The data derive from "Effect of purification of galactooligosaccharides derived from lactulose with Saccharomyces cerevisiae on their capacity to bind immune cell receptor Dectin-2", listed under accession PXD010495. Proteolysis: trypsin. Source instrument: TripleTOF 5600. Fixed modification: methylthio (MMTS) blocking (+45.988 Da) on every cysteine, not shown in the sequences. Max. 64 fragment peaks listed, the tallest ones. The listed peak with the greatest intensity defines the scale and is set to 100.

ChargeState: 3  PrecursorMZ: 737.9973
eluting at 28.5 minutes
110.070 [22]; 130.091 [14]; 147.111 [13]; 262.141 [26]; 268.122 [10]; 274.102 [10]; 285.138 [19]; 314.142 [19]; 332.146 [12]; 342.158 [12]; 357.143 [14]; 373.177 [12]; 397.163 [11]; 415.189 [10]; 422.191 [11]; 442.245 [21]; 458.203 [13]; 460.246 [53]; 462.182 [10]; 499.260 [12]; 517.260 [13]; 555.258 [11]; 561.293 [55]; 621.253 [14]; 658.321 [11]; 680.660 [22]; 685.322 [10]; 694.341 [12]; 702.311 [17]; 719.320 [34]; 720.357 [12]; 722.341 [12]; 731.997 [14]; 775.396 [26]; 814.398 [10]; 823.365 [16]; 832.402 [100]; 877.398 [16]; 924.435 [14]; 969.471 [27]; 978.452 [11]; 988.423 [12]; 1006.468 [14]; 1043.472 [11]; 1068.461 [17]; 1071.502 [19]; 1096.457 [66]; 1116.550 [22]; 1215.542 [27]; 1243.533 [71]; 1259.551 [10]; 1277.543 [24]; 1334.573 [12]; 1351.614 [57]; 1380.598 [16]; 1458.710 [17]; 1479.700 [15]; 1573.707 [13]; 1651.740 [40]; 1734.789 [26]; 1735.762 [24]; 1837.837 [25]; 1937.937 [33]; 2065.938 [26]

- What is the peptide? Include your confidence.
  GDTTTYDRGEFHGVDTPTDK (prob. 99%)

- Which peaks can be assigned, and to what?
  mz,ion
832.402,y8
1243.533,b11
1096.457,b10
561.293,y5
460.246,y4
1651.740,b15
719.320,b13++
969.471,y9
1215.542,a11
262.141,y2
775.396,y7
1837.837,y16
1735.762,b16-NH3
1116.550,y10
110.070,imm. H
285.138,internal FH
1458.710,y13
1068.461,a10
1380.598,b12
731.997,precursor-H2O+++
357.143,b4-H2O
621.253,b6-H2O
1573.707,y14
458.203,internal DRGE
147.111,y1
342.158,internal FHG
373.177,internal GVDT
658.321,y6-H2O
274.102,b3
415.189,internal DTPT
814.398,y8-H2O